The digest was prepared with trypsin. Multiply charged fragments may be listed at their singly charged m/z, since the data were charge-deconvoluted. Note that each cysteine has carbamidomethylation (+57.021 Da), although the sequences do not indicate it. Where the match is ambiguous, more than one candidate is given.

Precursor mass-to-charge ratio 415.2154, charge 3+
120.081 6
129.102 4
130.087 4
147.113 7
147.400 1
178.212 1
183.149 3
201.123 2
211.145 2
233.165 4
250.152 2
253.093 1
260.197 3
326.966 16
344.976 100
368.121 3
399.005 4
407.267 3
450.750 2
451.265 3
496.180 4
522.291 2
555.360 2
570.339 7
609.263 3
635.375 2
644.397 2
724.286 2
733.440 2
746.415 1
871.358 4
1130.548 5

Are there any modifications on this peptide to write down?
No modifications to list.

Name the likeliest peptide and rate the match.
1. LHQDDLDIFK (high, 98%)

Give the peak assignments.
- 147.113: y1
- 120.081: immonium F
- 1130.548: y9
- 130.087: y1-NH3
- 129.102: y1-H2O
- 609.263: b5
- 407.267: y3
- 522.291: y4
- 635.375: y5

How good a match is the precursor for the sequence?
Taking 415.2154 as the calculated m/z, the error equals -0.1 ppm.

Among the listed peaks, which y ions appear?
y1, y3, y4, y5 and y9.

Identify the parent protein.
SFRICE_029072 (SFRICE_029072, A0A2H1VFV9, Spodoptera frugiperda), residues 370 to 379 (shared; other genes: 2).